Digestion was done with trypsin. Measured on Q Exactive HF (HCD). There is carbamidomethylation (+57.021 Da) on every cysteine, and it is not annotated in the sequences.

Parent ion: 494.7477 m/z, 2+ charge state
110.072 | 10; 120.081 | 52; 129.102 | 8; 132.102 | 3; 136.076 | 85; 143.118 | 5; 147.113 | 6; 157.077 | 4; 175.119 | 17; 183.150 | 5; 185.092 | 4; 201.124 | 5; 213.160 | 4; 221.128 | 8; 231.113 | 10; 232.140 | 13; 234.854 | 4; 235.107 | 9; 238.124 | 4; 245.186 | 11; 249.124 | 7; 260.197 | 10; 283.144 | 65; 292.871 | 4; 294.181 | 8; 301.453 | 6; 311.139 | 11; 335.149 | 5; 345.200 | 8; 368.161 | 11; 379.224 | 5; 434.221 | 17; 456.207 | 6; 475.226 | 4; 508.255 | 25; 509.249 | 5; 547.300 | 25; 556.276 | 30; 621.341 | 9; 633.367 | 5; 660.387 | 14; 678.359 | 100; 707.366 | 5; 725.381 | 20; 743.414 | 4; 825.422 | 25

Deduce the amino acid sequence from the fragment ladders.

Neutral mass 987.481 Da (precursor m/z 494.7477, 2+).

Here is the y series, read from the C-terminus and starting from water plus a proton (19.018):
y1 175.119: +156.101 = R
y2 232.140: +57.021 = G
y4 508.255: +276.115 = a gap that may be E + F (this step gives no order)
y5 621.341: +113.086 = L/I
y6 678.359: +57.018 = G
y7 825.422: +147.063 = F
Delta (MH+ - last y): 163.07 = Y

Beginning at a proton (1.007), read the b ions from the N-terminus:
b2 311.139: +310.132 = a gap that may be F + Y (this step gives no order)
b3 368.161: +57.022 = G

Together the steps give YFGL{276.115}GR, with each open stretch written as its mass. L is written for L/I.

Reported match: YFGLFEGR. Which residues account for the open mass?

- FE: calculated 276.111, observed 276.115
Peptide mass: 987.481 Da (calculated).

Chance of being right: 99%
Peak identities:
- immonium F, 120.081
- immonium Y, 136.076
- y1, 175.119
- y2, 232.140
- a2, 283.144
- b2, 311.139
- b3, 368.161
- y4, 508.255
- y5, 621.341
- y6, 678.359
- y7, 825.422